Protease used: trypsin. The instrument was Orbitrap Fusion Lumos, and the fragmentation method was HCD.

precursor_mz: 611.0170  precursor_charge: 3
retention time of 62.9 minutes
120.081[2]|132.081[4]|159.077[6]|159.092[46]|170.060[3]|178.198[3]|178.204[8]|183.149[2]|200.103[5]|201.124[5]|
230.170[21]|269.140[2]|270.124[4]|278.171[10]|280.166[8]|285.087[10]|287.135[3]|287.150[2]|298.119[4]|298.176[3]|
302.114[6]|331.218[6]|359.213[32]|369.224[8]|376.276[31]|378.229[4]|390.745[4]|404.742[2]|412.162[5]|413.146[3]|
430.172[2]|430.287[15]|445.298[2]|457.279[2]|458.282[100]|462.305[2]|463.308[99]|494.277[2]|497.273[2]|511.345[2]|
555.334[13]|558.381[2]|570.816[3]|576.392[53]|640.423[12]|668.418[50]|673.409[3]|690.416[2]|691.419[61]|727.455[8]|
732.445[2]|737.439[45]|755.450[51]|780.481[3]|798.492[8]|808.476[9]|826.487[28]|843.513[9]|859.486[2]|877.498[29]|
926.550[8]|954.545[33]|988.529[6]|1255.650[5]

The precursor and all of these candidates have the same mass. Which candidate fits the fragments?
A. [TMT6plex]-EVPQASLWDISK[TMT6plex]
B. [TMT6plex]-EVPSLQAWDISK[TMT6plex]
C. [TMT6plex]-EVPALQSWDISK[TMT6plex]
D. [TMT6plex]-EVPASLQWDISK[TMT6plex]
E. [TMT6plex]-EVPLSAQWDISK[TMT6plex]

Option E: [TMT6plex]-EVPLSAQWDISK[TMT6plex]. b and y ion matches: 10 for A, 11 for B, 10 for C, 11 for D and 13 for E.

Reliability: very strong, 99%
Matched peaks:
376.276 y(1)
463.308 y(2)
576.392 y(3)
691.419 y(4)
877.498 y(5)
359.213 b(1)
458.282 b(2)
555.334 b(3)
668.418 b(4)
755.450 b(5)
826.487 b(6)
954.545 b(7)
1255.650 b(9)
445.298 y(2)-18
558.381 y(3)-18
673.409 y(4)-18
859.486 y(5)-18
988.529 y(6)-17
494.277 y(6)-18(2+)
737.439 b(5)-18
808.476 b(6)-18
331.218 a(1)
430.287 a(2)
640.423 a(4)
727.455 a(5)
798.492 a(6)
926.550 a(7)
159.077 internal SA
200.103 internal AQ
201.124 internal LS
280.166 internal PLS-18
287.135 internal SAQ
298.176 internal PLS
302.114 internal WD
430.172 internal QWD
497.273 internal PLSAQ
159.092 imm. W
230.170 tag ion